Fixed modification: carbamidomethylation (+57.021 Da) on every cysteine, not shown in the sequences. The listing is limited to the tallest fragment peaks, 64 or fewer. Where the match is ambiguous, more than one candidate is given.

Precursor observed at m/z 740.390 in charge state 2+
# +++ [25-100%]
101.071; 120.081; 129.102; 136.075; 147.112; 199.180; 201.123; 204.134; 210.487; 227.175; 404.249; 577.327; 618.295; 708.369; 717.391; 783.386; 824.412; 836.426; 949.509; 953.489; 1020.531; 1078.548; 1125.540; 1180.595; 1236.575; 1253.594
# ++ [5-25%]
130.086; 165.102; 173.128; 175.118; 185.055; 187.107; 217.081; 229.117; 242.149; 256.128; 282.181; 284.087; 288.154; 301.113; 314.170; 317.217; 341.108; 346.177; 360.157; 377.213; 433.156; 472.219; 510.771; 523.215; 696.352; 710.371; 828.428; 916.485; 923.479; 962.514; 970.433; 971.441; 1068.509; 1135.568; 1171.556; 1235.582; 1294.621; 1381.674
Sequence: IIQGDGISYESLGK
Confidence: almost certain
Modified residues: none | Theoretical neutral mass: 1478.7617 Da | Backbone bonds with an ion: 10 of 13 | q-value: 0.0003 | Observed mass: 1478.765 Da | Residues whose order the peaks leave open: G6-I7, Y9-E10
Marked peaks:
* 101.071 = Imm-Q
* 129.102 = y1-H2O
* 130.086 = y1-NH3
* 136.075 = Imm-Y
* 147.112 = y1
* 187.107 = y2-NH3
* 199.180 = a2
* 204.134 = y2
* 227.175 = b2
* 301.113 = int QGD
* 317.217 = y3
* 404.249 = y4
* 618.295 = y12-H2O 2+
* 696.352 = y6
* 783.386 = y7
* 953.489 = y9
* 1068.509 = y10
* 1125.540 = y11
* 1235.582 = y12-H2O
* 1236.575 = y12-NH3
* 1253.594 = y12
Likely co-fragmented peptide: VSSEELQMSLTTR, 2+, precursor 740.87. Ions: y1 175.118, y3 377.213, y5 577.327, y6 708.369, y7 836.426, y8 949.509, y9 1078.548, y11 1294.621

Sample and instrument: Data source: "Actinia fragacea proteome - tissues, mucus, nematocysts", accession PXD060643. This sample is of Actinia fragacea origin. Experimental condition: material: nematocysts; extract: SDT buffer protein extract, trypsin digest. The protease used was trypsin. Mass spectrometer used: Q Exactive HF.